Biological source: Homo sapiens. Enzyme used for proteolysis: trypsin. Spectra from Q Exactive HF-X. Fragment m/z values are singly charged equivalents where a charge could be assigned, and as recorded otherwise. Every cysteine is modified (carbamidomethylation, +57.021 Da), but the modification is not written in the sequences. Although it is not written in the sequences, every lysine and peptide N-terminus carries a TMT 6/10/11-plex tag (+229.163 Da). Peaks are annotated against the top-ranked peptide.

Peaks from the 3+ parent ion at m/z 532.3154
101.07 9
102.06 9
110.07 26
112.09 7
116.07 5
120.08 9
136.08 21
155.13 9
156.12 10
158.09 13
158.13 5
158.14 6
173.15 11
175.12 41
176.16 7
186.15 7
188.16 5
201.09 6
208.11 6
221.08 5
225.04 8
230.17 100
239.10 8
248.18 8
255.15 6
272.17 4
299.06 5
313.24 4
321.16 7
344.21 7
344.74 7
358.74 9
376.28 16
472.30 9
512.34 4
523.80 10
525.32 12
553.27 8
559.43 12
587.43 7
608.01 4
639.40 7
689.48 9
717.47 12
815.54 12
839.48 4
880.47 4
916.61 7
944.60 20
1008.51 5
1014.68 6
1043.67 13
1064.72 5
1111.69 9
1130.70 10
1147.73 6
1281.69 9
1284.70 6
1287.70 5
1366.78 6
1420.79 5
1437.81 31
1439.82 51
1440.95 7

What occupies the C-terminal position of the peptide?
Arginine, written R.

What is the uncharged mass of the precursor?
1593.924 Da, which is the difference m/z − 1.00728 multiplied by 3.

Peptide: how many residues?
9 amino acid residues.

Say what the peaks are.
175.12 (y1); 553.27 (y4); 1008.51 (y8); 587.43 (b1); 358.74 (b2++); 815.54 (b3); 472.30 (b4++); 158.09 (y1-NH3); 321.16 (y2-NH3); 1111.69 (b6-H2O); 559.43 (a1); 101.07 (Q immonium); 102.06 (E immonium); 112.09 (R-NH3 immonium); 136.08 (Y immonium); 230.17 (cleaved tag)

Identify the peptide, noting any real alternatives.
KEVQVSQYR (prob. 0.99)

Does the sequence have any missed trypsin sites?
The number of missed sites is 1: after K1.

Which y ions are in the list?
y1, y4 and y8.